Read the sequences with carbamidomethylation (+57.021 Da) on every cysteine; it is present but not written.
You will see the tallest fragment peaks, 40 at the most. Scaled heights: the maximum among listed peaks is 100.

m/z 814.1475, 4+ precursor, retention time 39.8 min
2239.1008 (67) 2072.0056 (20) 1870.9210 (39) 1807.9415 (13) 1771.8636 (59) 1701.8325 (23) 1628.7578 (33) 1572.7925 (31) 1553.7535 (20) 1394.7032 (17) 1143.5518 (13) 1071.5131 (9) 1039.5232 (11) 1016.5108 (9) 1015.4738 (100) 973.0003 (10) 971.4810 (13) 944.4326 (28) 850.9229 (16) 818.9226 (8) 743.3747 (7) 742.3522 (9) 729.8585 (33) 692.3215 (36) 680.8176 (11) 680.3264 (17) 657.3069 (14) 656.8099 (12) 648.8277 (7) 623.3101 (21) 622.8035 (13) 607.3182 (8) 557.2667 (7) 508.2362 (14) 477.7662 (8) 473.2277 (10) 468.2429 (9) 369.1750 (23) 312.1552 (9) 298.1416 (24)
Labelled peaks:
* 1143.5518 = y(10)
* 622.8035 = y(11)++
* 680.3264 = y(12)++
* 729.8585 = y(13)++
* 850.9229 = y(15)++
* 1771.8636 = y(16)
* 1870.9210 = y(17)
* 971.4810 = y(18)++
* 1071.5131 = y(20)++
* 2239.1008 = y(21)
* 944.4326 = b(8)
* 1015.4738 = b(9)
* 508.2362 = b(9)++
* 656.8099 = b(12)++
* 692.3215 = b(13)++
* 1553.7535 = b(15)
* 1394.7032 = y(13)-CH4SO
* 818.9226 = y(15)-CH4SO++
* 1039.5232 = y(20)-CH4SO++
* 298.1416 = int EAP
* 369.1750 = int EAPA
* 468.2429 = int PAEAV
* 657.3069 = b(12)++ iso1
Candidate: ERAEETVEAPAEAVAEIVDTPAM(ox)AEERPAR
Certainty: 90%
Elemental formula: C135H221N39O52S
Calculated monoisotopic mass: 3252.5568 Da
Precursor mass error: +1.2 ppm
Cleavages seen: 11 of 29
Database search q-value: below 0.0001
From protein: DEAD-box ATP-dependent RNA helicase RhpA (rhlB, A0A0H3C8I9)
Protein positions: 418-447
Species: Caulobacter vibrioides
Neutral mass: 3252.561 Da

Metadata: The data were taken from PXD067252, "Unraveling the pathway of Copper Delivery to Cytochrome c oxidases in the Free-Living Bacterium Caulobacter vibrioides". The analysed material came from Caulobacter vibrioides NA1000. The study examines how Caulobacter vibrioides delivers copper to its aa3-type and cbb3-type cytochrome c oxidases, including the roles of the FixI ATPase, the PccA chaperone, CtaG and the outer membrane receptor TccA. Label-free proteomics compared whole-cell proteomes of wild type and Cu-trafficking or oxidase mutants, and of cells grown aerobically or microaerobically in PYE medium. The sample: strain: NA1000; material: whole cells. Digest: trypsin. Source instrument: timsTOF Pro.